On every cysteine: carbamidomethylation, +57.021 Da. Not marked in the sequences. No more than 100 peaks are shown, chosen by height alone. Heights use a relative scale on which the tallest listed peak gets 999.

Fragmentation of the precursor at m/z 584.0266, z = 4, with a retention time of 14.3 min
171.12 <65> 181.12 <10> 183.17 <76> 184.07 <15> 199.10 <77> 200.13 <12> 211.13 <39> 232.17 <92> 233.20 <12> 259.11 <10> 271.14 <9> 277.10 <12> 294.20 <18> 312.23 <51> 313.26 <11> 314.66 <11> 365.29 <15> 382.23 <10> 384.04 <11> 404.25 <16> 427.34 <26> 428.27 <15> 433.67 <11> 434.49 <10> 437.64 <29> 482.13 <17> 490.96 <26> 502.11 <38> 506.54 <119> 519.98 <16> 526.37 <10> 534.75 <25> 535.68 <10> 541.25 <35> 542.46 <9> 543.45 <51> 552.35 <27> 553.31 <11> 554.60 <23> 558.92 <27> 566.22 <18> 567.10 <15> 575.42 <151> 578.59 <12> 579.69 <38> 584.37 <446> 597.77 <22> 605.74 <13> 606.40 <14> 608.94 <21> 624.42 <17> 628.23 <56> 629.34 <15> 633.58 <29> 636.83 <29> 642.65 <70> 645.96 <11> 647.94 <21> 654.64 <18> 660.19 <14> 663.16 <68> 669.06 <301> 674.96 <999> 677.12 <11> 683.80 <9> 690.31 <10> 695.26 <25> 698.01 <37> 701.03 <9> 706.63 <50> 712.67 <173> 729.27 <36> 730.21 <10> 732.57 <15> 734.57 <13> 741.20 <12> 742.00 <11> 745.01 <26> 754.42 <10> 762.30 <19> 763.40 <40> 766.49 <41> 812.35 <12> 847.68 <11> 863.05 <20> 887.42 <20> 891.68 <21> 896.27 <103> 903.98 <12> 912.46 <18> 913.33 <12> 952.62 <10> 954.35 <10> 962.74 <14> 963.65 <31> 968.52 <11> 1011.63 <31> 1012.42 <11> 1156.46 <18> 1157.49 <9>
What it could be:
- TPLPTVNERDTENHTSHGDGR, confident, 99%
Precursor mass error: -0.8 ppm | Bond coverage: 7 of 20 | From protein: MAP/microtubule affinity-regulating kinase 3 (MARK3, P27448) | Protein positions: 5-25 | Observed mass: 2332.077 Da | Stretches of unproven order: T1-P2, P4-V6, N7-H14, H17-D19, G20-R21
Marked peaks: 674.96 y18+++, 712.67 y19+++, 232.17 y2, 199.10 b2, 171.12 a2, 628.23 y6, 312.23 b3, 729.27 y7, 541.25 y5, 1011.63 y18++, 863.05 y15++, 629.34 y6 iso1, 730.21 y7 iso1

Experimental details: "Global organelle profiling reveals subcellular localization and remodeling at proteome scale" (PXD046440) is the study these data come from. Organisms in this study: Homo sapiens and Human coronavirus OC43. Conditions of this sample: strain: HEK293; material: cells. enzyme=trypsin. These are HCD spectra acquired on Orbitrap Fusion Lumos. MS2 resolution: low (0.5 m/z tolerance).